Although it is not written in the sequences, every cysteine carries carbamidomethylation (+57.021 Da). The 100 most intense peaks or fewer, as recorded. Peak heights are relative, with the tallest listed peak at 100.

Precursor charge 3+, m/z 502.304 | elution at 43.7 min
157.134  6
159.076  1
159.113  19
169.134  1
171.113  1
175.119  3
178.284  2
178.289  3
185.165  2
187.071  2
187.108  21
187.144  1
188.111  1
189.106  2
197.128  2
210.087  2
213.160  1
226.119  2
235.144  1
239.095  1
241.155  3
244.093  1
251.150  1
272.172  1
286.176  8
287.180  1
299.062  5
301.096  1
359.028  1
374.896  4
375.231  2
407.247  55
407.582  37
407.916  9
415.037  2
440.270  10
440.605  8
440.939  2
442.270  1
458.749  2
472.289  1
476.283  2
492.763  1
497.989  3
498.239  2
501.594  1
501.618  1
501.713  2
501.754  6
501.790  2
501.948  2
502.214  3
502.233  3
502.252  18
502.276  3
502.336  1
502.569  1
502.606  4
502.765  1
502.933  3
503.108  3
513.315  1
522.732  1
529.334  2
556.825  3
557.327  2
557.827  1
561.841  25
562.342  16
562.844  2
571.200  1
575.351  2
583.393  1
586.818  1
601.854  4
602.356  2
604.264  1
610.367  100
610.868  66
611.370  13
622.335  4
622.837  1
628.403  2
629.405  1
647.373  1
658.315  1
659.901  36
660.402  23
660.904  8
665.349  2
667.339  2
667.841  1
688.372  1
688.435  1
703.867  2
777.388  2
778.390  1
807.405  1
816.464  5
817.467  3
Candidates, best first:
- SVVPPATNRPVVLR - good, 90%
Modifications: none
Formula: C67H117N21O18
Calculated mass: 1503.8885 Da
Backbone bonds with an ion: 6 of 13
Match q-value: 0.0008
Protein: 3-hydroxy-5-phosphonooxypentane-2,4-dione thiolase (lsrF, P76143)
Protein positions: 94-107
Species: Escherichia coli
Fragment matches:
159.113: a2
169.134: internal VP-CO
175.119: y1
185.165: internal VL-CO
187.108: b2
188.111: b2+i
197.128: internal VP
213.160: internal VL
286.176: b3
287.180: b3+i
407.247: y11³⁺
407.582: y11³⁺+i
407.916: y11³⁺+2i
440.270: y12³⁺
440.605: y12³⁺+i
440.939: y12³⁺+2i
513.315: y9²⁺
561.841: y10²⁺
562.342: y10²⁺+i
562.844: y10²⁺+2i
583.393: y5
601.854: y11-NH3²⁺
602.356: y11-NH3²⁺+i
610.367: y11²⁺
610.868: y11²⁺+i
611.370: y11²⁺+2i
659.901: y12²⁺
660.402: y12²⁺+i
660.904: y12²⁺+2i

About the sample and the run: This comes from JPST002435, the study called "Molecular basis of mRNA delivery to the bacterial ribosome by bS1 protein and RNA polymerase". The sample under study is from Escherichia coli. The sample: fraction: peptide SEC fraction 11. Cleavage enzyme: trypsin. Recorded on Orbitrap Fusion Lumos.